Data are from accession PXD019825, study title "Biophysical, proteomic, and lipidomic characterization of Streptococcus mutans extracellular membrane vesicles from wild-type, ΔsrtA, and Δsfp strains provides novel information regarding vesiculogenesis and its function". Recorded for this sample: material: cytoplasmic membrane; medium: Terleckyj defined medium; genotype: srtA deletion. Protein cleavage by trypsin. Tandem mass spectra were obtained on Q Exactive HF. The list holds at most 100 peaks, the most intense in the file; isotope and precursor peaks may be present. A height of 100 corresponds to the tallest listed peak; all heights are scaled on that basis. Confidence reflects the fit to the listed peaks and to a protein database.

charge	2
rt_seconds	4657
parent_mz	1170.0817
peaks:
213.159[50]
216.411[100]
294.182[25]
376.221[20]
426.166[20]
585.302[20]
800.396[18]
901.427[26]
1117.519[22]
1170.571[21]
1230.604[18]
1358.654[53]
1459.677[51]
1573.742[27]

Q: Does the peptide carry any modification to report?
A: None.

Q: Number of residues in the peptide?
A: A total of 20 residues.

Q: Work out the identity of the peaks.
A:
294.182	y2
585.302	y4
800.396	y6
901.427	y7
1117.519	y9
1230.604	y10
1358.654	y12
1459.677	y13
1573.742	y14
213.159	b2
376.221	b3
426.166	int YFD

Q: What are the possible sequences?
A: VLYFDKNTGALTDTSQYQFK - secure, 99%

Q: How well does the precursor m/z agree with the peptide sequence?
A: The error is +0.3 ppm, given a calculated m/z of 1170.0813.